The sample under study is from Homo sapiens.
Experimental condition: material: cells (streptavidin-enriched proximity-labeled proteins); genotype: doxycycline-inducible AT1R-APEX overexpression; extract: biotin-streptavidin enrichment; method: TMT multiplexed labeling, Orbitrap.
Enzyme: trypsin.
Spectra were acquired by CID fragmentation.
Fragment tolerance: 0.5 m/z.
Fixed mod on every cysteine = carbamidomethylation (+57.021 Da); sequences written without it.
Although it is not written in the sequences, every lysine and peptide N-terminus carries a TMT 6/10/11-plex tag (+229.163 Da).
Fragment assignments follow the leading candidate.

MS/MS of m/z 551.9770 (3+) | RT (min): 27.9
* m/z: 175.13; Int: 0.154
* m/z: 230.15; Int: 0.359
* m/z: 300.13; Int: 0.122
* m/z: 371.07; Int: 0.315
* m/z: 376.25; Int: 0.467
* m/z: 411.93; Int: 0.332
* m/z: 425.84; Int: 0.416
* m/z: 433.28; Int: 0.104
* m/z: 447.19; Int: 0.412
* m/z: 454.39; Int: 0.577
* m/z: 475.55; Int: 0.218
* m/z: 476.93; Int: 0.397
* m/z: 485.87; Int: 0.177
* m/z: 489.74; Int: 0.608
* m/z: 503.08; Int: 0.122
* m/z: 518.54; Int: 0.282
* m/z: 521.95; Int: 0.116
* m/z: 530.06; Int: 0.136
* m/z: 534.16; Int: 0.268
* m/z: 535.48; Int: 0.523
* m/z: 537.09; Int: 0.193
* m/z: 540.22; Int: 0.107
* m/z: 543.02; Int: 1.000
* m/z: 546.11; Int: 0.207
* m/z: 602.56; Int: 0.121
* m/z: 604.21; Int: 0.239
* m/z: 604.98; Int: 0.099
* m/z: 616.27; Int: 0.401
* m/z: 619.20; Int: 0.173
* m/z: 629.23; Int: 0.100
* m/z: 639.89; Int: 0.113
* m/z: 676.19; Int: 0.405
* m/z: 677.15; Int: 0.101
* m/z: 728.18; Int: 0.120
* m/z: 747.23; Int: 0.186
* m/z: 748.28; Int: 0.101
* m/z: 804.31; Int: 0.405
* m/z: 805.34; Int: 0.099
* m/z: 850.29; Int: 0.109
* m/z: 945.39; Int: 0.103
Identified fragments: {"y1 +K": 376.25, "y2 +A": 447.19, "y4 +GD": 619.20, "y5 +G": 676.19, "y6 +A": 747.23, "y7 +G": 804.31, "b2 +IC": 503.08, "b3 +L": 616.27, "b5 +PH": 850.29, "b5²⁺": 425.84, "b6²⁺ +G": 454.39, "b7²⁺ +A": 489.74, "b8²⁺ +G": 518.54, "b10²⁺ +GD": 604.21, "b11²⁺ +A": 639.89, "p-H2O³⁺": 546.11, "y5 iso1": 677.15, "y6 iso1": 748.28, "y7 iso1": 805.34}
Candidate peptides: {"ICLPHGAGGDAK": "99%"}
Formula: C66[13C]8H122N18[15N]2O20S
Matched intensity: 52%
Cleavages seen: 8 of 11
Protein match: Plexin-D1 (PLXND1, Q9Y4D7)
Neutral mass: 1652.909 Da
Order not fixed by the main ion series: I1-C2, P4-H5, G9-D10